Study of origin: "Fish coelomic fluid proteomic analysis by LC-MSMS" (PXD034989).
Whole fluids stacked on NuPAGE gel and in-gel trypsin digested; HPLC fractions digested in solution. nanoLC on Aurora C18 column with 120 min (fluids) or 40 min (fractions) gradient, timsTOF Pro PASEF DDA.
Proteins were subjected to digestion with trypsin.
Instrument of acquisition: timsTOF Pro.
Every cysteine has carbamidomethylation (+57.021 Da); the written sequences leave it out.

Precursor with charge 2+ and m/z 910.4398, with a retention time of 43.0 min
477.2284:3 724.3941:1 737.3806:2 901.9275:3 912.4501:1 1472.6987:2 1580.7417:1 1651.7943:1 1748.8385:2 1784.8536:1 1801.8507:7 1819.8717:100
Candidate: APAGGLKEDEDFIESNK, fairly high, 90%
Formula: C78H122N20O30
Precursor error: +0.8 ppm
Explained intensity: 93%
Cleavages seen: 7 of 16
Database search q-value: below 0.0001
Source protein: Hephaestin (cp, A0A8C9YR00)
Observed mass: 1818.865 Da
Stretches of unproven order: G4-E8, D9-D11, F12-I13, S15-K17
Peak annotations:
ion	m/z
y4	477.2284
y6	737.3806
y14	1580.7417
y15	1651.7943
y16	1748.8385
b8	724.3941
b14	1472.6987
parent-NH3++	901.9275
parent	1819.8717